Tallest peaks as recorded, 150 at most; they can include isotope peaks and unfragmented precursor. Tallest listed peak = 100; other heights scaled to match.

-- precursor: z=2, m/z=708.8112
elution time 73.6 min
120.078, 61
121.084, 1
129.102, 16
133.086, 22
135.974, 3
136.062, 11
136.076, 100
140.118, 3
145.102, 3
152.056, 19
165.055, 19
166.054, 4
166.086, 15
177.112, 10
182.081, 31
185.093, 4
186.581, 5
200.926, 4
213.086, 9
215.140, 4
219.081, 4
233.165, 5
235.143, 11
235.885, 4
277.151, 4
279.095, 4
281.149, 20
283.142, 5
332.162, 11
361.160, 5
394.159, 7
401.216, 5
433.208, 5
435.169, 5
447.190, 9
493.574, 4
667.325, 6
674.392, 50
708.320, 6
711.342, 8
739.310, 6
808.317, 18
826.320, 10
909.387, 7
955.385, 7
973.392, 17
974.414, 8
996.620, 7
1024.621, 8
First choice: M(+15.99)AIDYESFYVY, probability 99%
Modified residues: oxidation on M1
Elemental formula: C67H89N11O21S
Precursor error: +8.7 ppm
Explained intensity: 48%
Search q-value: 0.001
Taxon: Homo sapiens
Measured neutral mass: 1415.608 Da
Fragment assignments:
182.081: y1
281.149: y2
219.081: b2
332.162: b3
447.190: b4
826.320: b7
973.392: b8
808.317: b7-H2O
955.385: b8-H2O
279.095: DY internal
120.078: imm(F)
136.076: imm(Y)

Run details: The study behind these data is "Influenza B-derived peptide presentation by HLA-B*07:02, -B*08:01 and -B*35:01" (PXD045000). The sample comes from Homo sapiens. Sample conditions: strain: C1R.B*35:01; material: B-lymphoblastoid cells; genotype: transfected with HLA-B*35:01; treatment: uninfected; extract: HLA class I peptides immunopurified with W6/32 antibody; fraction: pool 6. No enzymatic digestion preceded the measurement of these peptides. MS/MS acquired on Q Exactive.